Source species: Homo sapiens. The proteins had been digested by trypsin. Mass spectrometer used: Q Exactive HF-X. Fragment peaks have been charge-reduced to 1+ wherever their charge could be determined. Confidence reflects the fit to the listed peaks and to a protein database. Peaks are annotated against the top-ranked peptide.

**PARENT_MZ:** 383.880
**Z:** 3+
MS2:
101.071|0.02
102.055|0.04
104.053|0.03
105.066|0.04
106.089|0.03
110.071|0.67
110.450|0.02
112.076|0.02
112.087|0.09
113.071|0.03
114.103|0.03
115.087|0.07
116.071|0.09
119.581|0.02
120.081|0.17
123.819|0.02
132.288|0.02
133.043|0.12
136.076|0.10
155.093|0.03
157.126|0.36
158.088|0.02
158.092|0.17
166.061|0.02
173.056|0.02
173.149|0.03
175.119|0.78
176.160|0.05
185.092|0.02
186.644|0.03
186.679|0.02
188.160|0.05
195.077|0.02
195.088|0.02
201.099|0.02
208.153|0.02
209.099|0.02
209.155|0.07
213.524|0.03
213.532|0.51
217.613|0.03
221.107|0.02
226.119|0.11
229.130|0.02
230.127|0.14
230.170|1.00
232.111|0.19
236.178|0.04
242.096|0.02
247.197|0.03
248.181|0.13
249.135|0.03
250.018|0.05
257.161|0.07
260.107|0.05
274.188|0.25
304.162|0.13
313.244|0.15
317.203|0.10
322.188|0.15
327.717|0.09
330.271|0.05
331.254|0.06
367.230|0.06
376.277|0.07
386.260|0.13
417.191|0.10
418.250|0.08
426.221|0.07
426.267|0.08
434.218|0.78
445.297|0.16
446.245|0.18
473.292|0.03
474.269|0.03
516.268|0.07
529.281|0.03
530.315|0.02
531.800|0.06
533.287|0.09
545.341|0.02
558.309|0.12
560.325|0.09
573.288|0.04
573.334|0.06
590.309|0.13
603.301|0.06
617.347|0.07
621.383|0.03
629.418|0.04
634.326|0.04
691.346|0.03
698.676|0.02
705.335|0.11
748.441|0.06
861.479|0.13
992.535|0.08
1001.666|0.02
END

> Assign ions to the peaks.
112.087 [Imm-R-NH3]; 133.043 [Imm-C(cam)]; 158.092 [y1-NH3]; 175.119 [y1]; 209.099 [y3-NH3^2]; 217.613 [y3^2]; 230.170 [intact tag]; 257.161 [y2-NH3]; 274.188 [y2]; 417.191 [y3-NH3]; 434.218 [y3]; 445.297 [b2]; 530.315 [int(K(+229.16)DG)]; 531.800 [y7^2]; 533.287 [y4]; 560.325 [b3]; 590.309 [y5]; 617.347 [b4]; 705.335 [y6]

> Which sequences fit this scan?
SK(+229.16)DGVC(+57.02)VR, very strong